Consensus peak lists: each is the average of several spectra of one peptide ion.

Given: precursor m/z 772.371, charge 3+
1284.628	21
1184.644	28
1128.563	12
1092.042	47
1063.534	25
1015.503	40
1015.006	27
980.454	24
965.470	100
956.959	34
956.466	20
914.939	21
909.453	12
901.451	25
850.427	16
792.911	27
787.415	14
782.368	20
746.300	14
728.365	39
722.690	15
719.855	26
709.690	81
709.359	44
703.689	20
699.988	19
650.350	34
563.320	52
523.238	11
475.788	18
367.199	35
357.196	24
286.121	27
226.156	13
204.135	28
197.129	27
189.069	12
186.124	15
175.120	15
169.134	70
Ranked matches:
1) MGPVTEDERN[+0.9840]GLIN[+0.9840]HSPVYGK 75%
2) MGPVTEDER[+0.9840]N[+0.9840]GLINHSPVYGK 10%
From protein: Uncharacterized protein YjgR (yjgR, P39342); Location: 387-407
Explained peaks (best match):
y19+++	709.690
y5	563.320
y3	367.199
y17-H2O++	956.959
y6	650.350
y2	204.135
b3	286.121
y2-H2O	186.124
y7	787.415
b2	189.069

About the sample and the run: Sample origin: Escherichia coli. Fragmentation type: HCD.